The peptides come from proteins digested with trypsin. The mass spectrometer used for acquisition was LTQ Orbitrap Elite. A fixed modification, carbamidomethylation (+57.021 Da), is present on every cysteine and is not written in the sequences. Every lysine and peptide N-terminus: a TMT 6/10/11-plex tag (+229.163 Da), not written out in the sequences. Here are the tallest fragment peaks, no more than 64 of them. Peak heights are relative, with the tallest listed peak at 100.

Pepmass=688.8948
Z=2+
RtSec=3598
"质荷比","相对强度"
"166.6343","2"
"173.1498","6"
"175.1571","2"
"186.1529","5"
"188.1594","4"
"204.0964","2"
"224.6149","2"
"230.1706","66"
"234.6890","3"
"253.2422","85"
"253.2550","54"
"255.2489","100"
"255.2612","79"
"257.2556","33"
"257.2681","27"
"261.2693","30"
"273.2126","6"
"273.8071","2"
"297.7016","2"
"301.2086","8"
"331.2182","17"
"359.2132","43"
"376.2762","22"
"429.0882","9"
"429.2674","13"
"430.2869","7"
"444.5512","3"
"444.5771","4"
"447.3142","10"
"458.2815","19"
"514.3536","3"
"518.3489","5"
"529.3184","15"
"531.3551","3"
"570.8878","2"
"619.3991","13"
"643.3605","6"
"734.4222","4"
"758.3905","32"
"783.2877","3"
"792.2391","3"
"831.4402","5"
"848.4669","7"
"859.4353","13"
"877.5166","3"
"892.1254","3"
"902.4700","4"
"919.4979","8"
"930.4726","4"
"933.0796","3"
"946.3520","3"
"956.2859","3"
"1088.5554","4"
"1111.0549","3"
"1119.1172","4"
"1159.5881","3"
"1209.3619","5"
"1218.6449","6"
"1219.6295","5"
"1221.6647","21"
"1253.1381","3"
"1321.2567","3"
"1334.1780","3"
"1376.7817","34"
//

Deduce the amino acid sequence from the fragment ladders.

The uncharged mass of the precursor at m/z 688.8948 (2+) is 1375.775 Da.

y series, C-terminal end first, starting from the mass of water plus a proton (19.018):
y1 376.2762: +357.2584 = K(+229.16)
y2 447.3142: +71.0380 = A
y3 518.3489: +71.0347 = A
y4 619.3991: +101.0502 = T
y5 734.4222: +115.0231 = D
y6 848.4669: +114.0447 = N
y7 919.4979: +71.0310 = A
Gap between the last y ion and the whole peptide (MH+): 457.28 = maybe D + L/I, or E + V, after taking off the terminal +229.16; order not shown

b-ion series, N-terminus onward, starting at 1.007 (a proton):
b1 359.2132: +358.2059 = E with the terminal +229.16
b2 458.2815: +99.0683 = V
b3 529.3184: +71.0369 = A
b4 643.3605: +114.0421 = N
b5 758.3905: +115.0300 = D
b6 859.4353: +101.0448 = T
b7 930.4726: +71.0373 = A
Delta mass, final b ion to full peptide (MH+ minus water): 428.30 = maybe A + K(+229.16); order not shown

With a calculated mass of 1375.771 Da, EVANDTAAK is the matched peptide.

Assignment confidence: confident
Peak identities: 230.17 [cleaved tag], 331.22 [a1+], 359.21 [b1+], 376.28 [y1+], 430.29 [a2+], 447.31 [y2+], 458.28 [b2+], 518.35 [y3+], 529.32 [b3+], 619.40 [y4+], 643.36 [b4+], 734.42 [y5+], 758.39 [b5+], 831.44 [y6-NH3+], 848.47 [y6+], 859.44 [b6+], 902.47 [y7-NH3+], 919.50 [y7+], 930.47 [b7+], 1376.78 [parent+]